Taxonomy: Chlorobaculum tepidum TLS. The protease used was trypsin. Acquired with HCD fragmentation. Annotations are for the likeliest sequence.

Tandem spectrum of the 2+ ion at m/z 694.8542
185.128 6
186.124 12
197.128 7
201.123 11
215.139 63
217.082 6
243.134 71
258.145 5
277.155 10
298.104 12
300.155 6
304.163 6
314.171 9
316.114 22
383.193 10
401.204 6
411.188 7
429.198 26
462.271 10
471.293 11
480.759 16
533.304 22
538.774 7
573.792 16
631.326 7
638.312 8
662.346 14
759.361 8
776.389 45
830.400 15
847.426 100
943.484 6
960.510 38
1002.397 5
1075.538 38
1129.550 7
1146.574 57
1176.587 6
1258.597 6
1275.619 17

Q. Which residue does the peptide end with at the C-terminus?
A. It is arginine (R).

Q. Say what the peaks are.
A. y2 304.163 | y4 533.304 | y5 662.346 | y6 776.389 | y7 847.426 | y8 960.510 | y8(2+) 480.759 | y9 1075.538 | y10 1146.574 | y10(2+) 573.792 | y11 1275.619 | y11(2+) 638.312 | b2 243.134 | b3 314.171 | b4 429.198 | y6-NH3 759.361 | y7-NH3 830.400 | y8-NH3 943.484 | y10-NH3 1129.550 | y11-NH3 1258.597 | b4-H2O 411.188 | a2 215.139 | a4 401.204 | int IA 185.128 | int KE 258.145 | int EAD-H2O 298.104 | int ADI 300.155 | int EAD 316.114

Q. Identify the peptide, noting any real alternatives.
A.
#1 IEADIANETKER, 99%

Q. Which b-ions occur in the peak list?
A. b2, b3 and b4.

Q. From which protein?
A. Bacteriochlorophyll a protein (fmoA, Q46393), residues 84 to 95.

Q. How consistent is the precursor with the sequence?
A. We calculate m/z 694.8544, so the error is -0.3 ppm.